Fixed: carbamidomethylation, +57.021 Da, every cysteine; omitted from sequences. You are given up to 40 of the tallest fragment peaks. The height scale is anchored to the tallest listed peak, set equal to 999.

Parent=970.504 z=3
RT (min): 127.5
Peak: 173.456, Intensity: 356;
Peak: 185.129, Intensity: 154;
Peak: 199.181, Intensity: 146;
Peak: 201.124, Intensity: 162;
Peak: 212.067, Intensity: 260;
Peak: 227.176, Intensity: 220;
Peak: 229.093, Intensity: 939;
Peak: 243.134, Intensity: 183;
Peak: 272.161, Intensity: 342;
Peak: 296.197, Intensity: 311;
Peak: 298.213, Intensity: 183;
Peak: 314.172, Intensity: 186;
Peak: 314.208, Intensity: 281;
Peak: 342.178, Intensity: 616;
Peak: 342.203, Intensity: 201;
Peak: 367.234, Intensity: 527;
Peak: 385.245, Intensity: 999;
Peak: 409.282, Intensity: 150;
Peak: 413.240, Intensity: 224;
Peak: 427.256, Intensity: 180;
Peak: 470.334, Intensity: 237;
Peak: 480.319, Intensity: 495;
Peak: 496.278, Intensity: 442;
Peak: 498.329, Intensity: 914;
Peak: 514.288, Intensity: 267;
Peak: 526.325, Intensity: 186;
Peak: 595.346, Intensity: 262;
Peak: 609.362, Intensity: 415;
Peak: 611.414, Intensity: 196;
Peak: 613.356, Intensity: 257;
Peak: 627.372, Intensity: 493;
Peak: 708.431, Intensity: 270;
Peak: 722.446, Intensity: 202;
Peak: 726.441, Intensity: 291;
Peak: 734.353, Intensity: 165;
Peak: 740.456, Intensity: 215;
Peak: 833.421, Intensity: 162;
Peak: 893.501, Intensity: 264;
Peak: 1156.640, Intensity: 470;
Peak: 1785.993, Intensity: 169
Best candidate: NNIFQSQYEPGSIFKPLIVAAAMNEK [0.60]; alternatively anything else [0.40]
Ions assigned:
* 229.09 = b2
* 342.18 = b3
* 1156.64 = y11
* 893.50 = y17++
* 212.07 = b2-NH3
* 1785.99 = y17
* 734.35 = y7
* 833.42 = y8

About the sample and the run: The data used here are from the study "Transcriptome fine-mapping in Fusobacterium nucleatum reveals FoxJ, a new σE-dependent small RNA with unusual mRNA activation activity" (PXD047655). Sample from Fusobacterium nucleatum subsp. nucleatum ATCC 23726. Recorded for this sample: strain: ATCC 23726; material: cells; genome: NZ_CP028109.1. Protease used: trypsin. Peptides were fragmented with HCD and the spectra were recorded on Orbitrap Fusion.